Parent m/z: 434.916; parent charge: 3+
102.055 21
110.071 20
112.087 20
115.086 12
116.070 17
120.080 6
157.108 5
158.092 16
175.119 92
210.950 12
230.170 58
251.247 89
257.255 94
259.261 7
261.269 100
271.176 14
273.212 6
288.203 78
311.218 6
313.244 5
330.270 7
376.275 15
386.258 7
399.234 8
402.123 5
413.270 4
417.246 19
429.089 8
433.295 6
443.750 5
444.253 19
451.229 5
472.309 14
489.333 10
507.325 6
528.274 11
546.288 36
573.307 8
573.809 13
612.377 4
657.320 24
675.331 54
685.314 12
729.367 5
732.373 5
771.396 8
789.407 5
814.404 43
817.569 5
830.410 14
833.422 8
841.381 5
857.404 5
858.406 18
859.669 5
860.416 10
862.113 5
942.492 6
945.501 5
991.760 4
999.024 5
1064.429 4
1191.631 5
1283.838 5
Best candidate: NK(+229.16)REEELR
Estimated confidence: 99%
Elemental formula: C51[13C]4H96N17[15N]O18 | Share of listed intensity explained: 45% | Cleavages seen: 6 of 7 | Protein's organism: Mytilus galloprovincialis | Measured neutral mass: 1301.726 Da | Order not fixed by the main ion series: N1-K2
Peak identities: 102.055: imm(E) | 112.087: imm(R-NH3) | 157.108: y1-H2O | 158.092: y1-NH3 | 175.119: y1 | 230.170: whole tag | 271.176: y2-NH3 | 288.203: y2 | 399.234: y3-H2O | 417.246: y3 | 443.750: b5^2 | 472.309: b2 | 528.274: y4-H2O | 546.288: y4 | 657.320: y5-H2O | 675.331: y5 | 814.404: y6-NH3

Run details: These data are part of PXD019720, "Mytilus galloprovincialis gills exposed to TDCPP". The analysed material came from Mytilus galloprovincialis. Sample details: run type: fraction series; material: gills; mixed conditions: control, solvent control (acetone) and TDCPP 10 µg/L at 7 and 28 days; extract: high pH reversed-phase peptide fraction; fraction: fraction 1. The enzyme used for digestion was trypsin. Run on LTQ Orbitrap Elite.